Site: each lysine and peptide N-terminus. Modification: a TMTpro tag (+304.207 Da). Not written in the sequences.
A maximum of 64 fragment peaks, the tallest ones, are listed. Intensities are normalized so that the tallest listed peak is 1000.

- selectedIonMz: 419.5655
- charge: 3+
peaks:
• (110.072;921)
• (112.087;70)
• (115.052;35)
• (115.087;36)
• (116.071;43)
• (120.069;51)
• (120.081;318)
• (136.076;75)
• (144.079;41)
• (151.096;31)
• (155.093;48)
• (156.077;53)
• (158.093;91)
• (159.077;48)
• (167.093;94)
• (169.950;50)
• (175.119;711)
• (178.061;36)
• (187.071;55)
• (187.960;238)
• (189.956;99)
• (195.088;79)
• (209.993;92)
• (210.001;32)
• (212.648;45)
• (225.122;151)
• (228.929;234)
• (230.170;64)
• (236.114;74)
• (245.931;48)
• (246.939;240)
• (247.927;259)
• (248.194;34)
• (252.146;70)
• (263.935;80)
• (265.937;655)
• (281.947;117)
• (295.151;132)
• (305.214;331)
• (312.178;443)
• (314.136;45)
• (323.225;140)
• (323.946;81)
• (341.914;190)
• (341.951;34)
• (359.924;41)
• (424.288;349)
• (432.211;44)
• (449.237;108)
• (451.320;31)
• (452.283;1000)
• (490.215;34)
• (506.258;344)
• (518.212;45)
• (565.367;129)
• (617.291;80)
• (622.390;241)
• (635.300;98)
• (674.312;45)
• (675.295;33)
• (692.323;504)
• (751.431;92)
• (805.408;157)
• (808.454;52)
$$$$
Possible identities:
  FLGEGHHR: 99%
Precursor error: +0.0 ppm; Share of listed intensity explained: 66%; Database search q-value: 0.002; Protein's organism: Homo sapiens; Precursor neutral mass: 1255.675 Da; Stretches of unproven order: none
Explained peaks: 175.119 (y1 +R); 312.178 (y2 +H); 449.237 (y3 +H); 225.122 (y3^2+); 506.258 (y4 +G); 635.300 (y5 +E); 692.323 (y6 +G); 805.408 (y7 +L); 452.283 (b1 +F); 565.367 (b2 +L); 622.390 (b3 +G); 751.431 (b4 +E); 808.454 (b5 +G); 158.093 (y1-17); 295.151 (y2-17); 432.211 (y3-17); 617.291 (y5-18); 674.312 (y6-18); 675.295 (y6-17); 424.288 (a1); 159.077 (int GE-28); 167.093 (int GH-28); 187.071 (int GE); 195.088 (int GH); 110.072 (H immonium); 112.087 (R-17 immonium); 120.081 (F immonium); 305.214 (intact tag)

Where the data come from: Origin (species): Homo sapiens. enzyme=trypsin. Data acquired on Q Exactive HF-X. Note that fragments of known charge are reported as if singly charged.